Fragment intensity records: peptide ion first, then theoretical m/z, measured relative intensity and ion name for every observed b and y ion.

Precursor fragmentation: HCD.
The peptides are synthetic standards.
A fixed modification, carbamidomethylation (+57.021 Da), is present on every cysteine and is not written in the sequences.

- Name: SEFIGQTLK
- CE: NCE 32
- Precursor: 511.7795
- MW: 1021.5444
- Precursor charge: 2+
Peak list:
#1 (147.113) 9 y1
#2 (217.082) 76 b2
#3 (260.197) 8 y2
#4 (361.245) 15 y3
#5 (364.150) 25 b3
#6 (403.742) 2 y7++
#7 (477.234) 1 b4
#8 (489.303) 4 y4
#9 (546.325) 100 y5
#10 (659.409) 59 y6
#11 (806.477) 84 y7
#12 (935.520) 1 y8
$$$$

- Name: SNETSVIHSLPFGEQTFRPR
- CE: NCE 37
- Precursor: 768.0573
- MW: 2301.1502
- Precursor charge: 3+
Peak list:
#1 (175.119) 20 y1
#2 (202.082) 59 b2
#3 (272.172) 22 y2
#4 (331.125) 25 b3
#5 (402.727) 7 y6++
#6 (432.173) 6 b4
#7 (495.759) 5 y8++
#8 (617.820) 71 y10++
#9 (674.362) 24 y11++
#10 (717.878) 71 y12++
#11 (786.408) 100 y13++
#12 (842.950) 65 y14++
#13 (892.484) 22 y15++
#14 (936.000) 33 y16++
#15 (986.524) 29 y17++
#16 (990.512) 10 y8
#17 (1051.045) 11 y18++
#18 (1234.633) 30 y10
#19 (1434.749) 9 y12
$$$$

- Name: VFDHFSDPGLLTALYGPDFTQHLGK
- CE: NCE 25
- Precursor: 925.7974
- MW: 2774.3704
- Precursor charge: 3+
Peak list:
#1 (147.113) 7 y1
#2 (204.134) 16 y2
#3 (317.218) 10 y3
#4 (454.277) 15 y4
#5 (499.230) 7 b4
#6 (521.769) 34 y9++
#7 (550.280) 35 y10++
#8 (558.261) 30 b10++
#9 (582.336) 4 y5
#10 (614.803) 31 b11++
#11 (631.812) 23 y11++
#12 (646.298) 6 b5
#13 (665.327) 43 b12++
#14 (683.383) 10 y6
#15 (688.354) 10 y12++
#16 (700.846) 47 b13++
#17 (723.872) 5 y13++
#18 (757.388) 33 b14++
#19 (774.396) 8 y14++
#20 (830.452) 15 y7
#21 (838.920) 9 b15++
#22 (848.357) 28 b7
#23 (945.479) 6 y8
#24 (964.517) 21 y18++
#25 (1002.432) 6 b9
#26 (1042.532) 85 y9
#27 (1065.547) 6 y20++
#28 (1099.553) 100 y10
#29 (1115.516) 29 b10
#30 (1139.081) 8 y21++
#31 (1228.600) 10 b11
#32 (1262.616) 58 y11
#33 (1375.700) 15 y12
#34 (1400.684) 14 b13
#35 (1446.738) 8 y13
#36 (1513.769) 14 b14
$$$$

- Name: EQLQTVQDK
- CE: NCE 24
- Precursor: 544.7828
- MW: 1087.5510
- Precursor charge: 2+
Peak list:
#1 (147.113) 9 y1
#2 (258.108) 31 b2
#3 (262.140) 22 y2
#4 (359.690) 5 y6++
#5 (371.193) 6 b3
#6 (390.198) 35 y3
#7 (416.232) 24 y7++
#8 (480.261) 3 y8++
#9 (489.267) 31 y4
#10 (499.251) 1 b4
#11 (590.314) 100 y5
#12 (600.299) 1 b5
#13 (699.367) 1 b6
#14 (718.373) 61 y6
#15 (831.457) 66 y7
#16 (942.453) 1 b8
$$$$

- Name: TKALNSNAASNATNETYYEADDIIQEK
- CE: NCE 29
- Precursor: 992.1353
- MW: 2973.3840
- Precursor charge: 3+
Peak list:
#1 (147.113) 7 y1
#2 (230.150) 13 b2
#3 (276.155) 14 y2
#4 (301.187) 5 b3
#5 (404.214) 38 y3
#6 (414.271) 10 b4
#7 (517.298) 47 y4
#8 (528.314) 4 b5
#9 (572.291) 13 b12++
#10 (615.346) 4 b6
#11 (630.382) 17 y5
#12 (679.837) 4 b14++
#13 (729.389) 5 b7
#14 (744.349) 26 y12++
#15 (744.358) 26 b15++
#16 (745.409) 27 y6
#17 (794.882) 6 b16++
#18 (800.426) 16 b8
#19 (860.436) 34 y7
#20 (871.463) 21 b9
#21 (876.413) 6 b17++
#22 (931.473) 72 y8
#23 (958.495) 10 b10
#24 (1060.516) 70 y9
#25 (1072.538) 16 b11
#26 (1143.575) 22 b12
#27 (1223.579) 100 y10
#28 (1244.623) 16 b13
#29 (1386.642) 49 y11
#30 (1487.690) 32 y12
#31 (1487.708) 32 b15
#32 (1588.756) 6 b16
#33 (1616.733) 5 y13
#34 (1751.819) 4 b17
$$$$

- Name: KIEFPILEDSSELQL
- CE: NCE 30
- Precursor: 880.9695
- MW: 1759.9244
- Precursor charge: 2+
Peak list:
#1 (132.102) 7 y1
#2 (242.186) 9 b2
#3 (260.160) 100 y2
#4 (371.229) 30 b3
#5 (373.245) 28 y3
#6 (421.263) 4 b7++
#7 (485.784) 8 b8++
#8 (502.287) 2 y4
#9 (518.297) 84 b4
#10 (543.297) 10 b9++
#11 (586.814) 16 b10++
#12 (589.319) 2 y5
#13 (615.350) 6 b5
#14 (630.330) 7 b11++
#15 (676.351) 2 y6
#16 (694.851) 24 b12++
#17 (728.434) 74 b6
#18 (751.393) 17 b13++
#19 (791.378) 5 y7
#20 (815.422) 10 b14++
#21 (841.518) 66 b7
#22 (920.421) 6 y8
#23 (970.561) 47 b8
#24 (1033.505) 7 y9
#25 (1085.588) 27 b9
#26 (1172.620) 18 b10
#27 (1243.642) 10 y11
#28 (1259.652) 17 b11
#29 (1388.694) 58 b12
#30 (1390.710) 2 y12
#31 (1501.778) 24 b13
$$$$

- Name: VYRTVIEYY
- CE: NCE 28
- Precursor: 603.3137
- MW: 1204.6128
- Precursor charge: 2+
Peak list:
#1 (182.081) 56 y1
#2 (260.648) 1 b4++
#3 (263.139) 1 b2
#4 (310.182) 1 b5++
#5 (345.145) 44 y2
#6 (366.724) 2 b6++
#7 (419.240) 3 b3
#8 (431.245) 6 b7++
#9 (474.187) 1 y3
#10 (512.777) 1 b8++
#11 (520.288) 2 b4
#12 (587.271) 1 y4
#13 (619.356) 13 b5
#14 (732.440) 27 b6
#15 (861.483) 100 b7
#16 (943.488) 3 y7
#17 (1024.546) 34 b8
#18 (1106.552) 1 y8
$$$$

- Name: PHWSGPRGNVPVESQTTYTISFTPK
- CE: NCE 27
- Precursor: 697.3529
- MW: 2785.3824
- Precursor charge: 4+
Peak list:
#1 (147.113) 13 y1
#2 (235.119) 55 b2
#3 (244.166) 41 y2
#4 (345.213) 22 y3
#5 (395.869) 7 b11+++
#6 (471.906) 21 b13+++
#7 (478.758) 5 y8++
#8 (492.282) 24 y4
#9 (495.239) 10 b9++
#10 (500.916) 12 b14+++
#11 (544.773) 85 b10++
#12 (577.285) 31 b16+++
#13 (579.314) 56 y5
#14 (593.299) 20 b11++
#15 (642.833) 84 b12++
#16 (643.835) 6 y11++
#17 (692.398) 52 y6
#18 (699.005) 9 b19+++
#19 (707.355) 100 b13++
#20 (750.871) 31 b14++
#21 (793.445) 93 y7
#22 (814.900) 42 b15++
#23 (818.406) 5 b7
#24 (851.431) 6 y23+++
#25 (865.424) 17 b16++
#26 (915.948) 23 b17++
#27 (956.509) 78 y8
#28 (989.470) 8 b9
#29 (997.479) 17 b18++
#30 (1048.003) 7 b19++
#31 (1057.556) 42 y9
#32 (1088.538) 24 b10
#33 (1104.545) 5 b20++
#34 (1158.604) 39 y10
$$$$

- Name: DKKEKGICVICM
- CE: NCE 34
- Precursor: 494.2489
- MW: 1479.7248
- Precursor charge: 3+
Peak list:
#1 (150.058) 68 y1
#2 (244.129) 8 b2
#3 (310.089) 45 y2
#4 (343.695) 1 b6++
#5 (372.224) 2 b3
#6 (400.237) 4 b7++
#7 (423.173) 1 y3
#8 (480.253) 32 b8++
#9 (501.267) 7 b4
#10 (529.787) 100 b9++
#11 (586.329) 50 b10++
#12 (629.362) 3 b5
#13 (666.344) 7 b11++
#14 (686.383) 1 b6
#15 (799.467) 8 b7
#16 (959.498) 7 b8
#17 (1058.566) 9 b9
#18 (1171.650) 2 b10
$$$$

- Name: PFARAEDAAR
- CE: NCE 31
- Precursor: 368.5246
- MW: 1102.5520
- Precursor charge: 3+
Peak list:
#1 (175.119) 16 y1
#2 (317.193) 19 y3
#3 (430.223) 27 y8++
#4 (432.220) 4 y4
#5 (503.757) 100 y9++
#6 (561.263) 3 y5
#7 (632.300) 9 y6
$$$$

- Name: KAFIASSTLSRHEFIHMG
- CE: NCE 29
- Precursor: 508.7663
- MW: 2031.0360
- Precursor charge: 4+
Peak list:
#1 (200.139) 11 b2
#2 (207.080) 24 y2
#3 (229.115) 12 y4++
#4 (344.139) 46 y3
#5 (347.208) 17 b3
#6 (409.541) 11 y10+++
#7 (443.224) 24 y11+++
#8 (457.223) 8 y4
#9 (460.292) 97 b4
#10 (472.235) 37 y12+++
#11 (501.245) 44 y13+++
#12 (524.924) 10 y14+++
#13 (531.329) 61 b5
#14 (557.267) 100 y9++
#15 (609.328) 10 b16+++
#16 (613.809) 91 y10++
#17 (618.361) 13 b6
#18 (650.362) 10 b12++
#19 (664.332) 99 y11++
#20 (707.848) 83 y12++
#21 (751.364) 65 y13++
#22 (786.883) 43 y14++
#23 (788.418) 15 b14++
#24 (806.441) 13 b8
#25 (843.425) 18 y15++
#26 (844.960) 24 b15++
$$$$

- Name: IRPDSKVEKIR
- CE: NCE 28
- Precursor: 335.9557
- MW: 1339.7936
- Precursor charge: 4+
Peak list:
#1 (135.600) 3 b2++
#2 (144.605) 3 y2++
#3 (175.119) 30 y1
#4 (208.653) 5 y3++
#5 (241.640) 1 b4++
#6 (258.173) 2 y6+++
#7 (270.192) 24 b2
#8 (273.174) 3 y4++
#9 (287.184) 91 y7+++
#10 (288.203) 54 y2
#11 (322.708) 35 y5++
#12 (349.203) 1 b6++
#13 (351.873) 6 b9+++
#14 (357.877) 34 y9+++
#15 (367.245) 1 b3
#16 (386.756) 19 y6++
#17 (398.737) 4 b7++
#18 (409.910) 100 y10+++
#19 (416.298) 35 y3
#20 (430.272) 31 y7++
#21 (463.259) 2 b8++
#22 (482.272) 95 b4
#23 (487.785) 24 y8++
#24 (536.311) 10 y9++
#25 (545.341) 47 y4
#26 (569.304) 4 b5
#27 (644.409) 27 y5
#28 (697.399) 3 b6
#29 (772.504) 2 y6
#30 (796.468) 1 b7
#31 (859.536) 2 y7
#32 (925.510) 1 b8
#33 (974.563) 2 y8
#34 (1071.616) 1 y9
$$$$

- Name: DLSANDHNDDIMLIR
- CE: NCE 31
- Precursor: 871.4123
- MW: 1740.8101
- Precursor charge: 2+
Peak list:
#1 (175.119) 55 y1
#2 (229.118) 32 b2
#3 (288.203) 22 y2
#4 (316.150) 25 b3
#5 (401.287) 19 y3
#6 (501.230) 5 b5
#7 (532.328) 29 y4
#8 (563.787) 52 y9++
#9 (616.257) 11 b6
#10 (621.301) 17 y10++
#11 (645.412) 51 y5
#12 (678.322) 42 y11++
#13 (713.841) 50 y12++
#14 (753.316) 17 b7
#15 (757.357) 100 y13++
#16 (760.439) 28 y6
#17 (813.899) 47 y14++
#18 (867.359) 6 b8
#19 (875.466) 25 y7
#20 (982.386) 13 b9
#21 (989.508) 78 y8
#22 (1097.413) 21 b10
#23 (1126.567) 57 y9
#24 (1210.497) 7 b11
#25 (1241.594) 24 y10
#26 (1341.538) 7 b12
#27 (1355.637) 25 y11
#28 (1426.674) 5 y12
#29 (1454.622) 6 b13
$$$$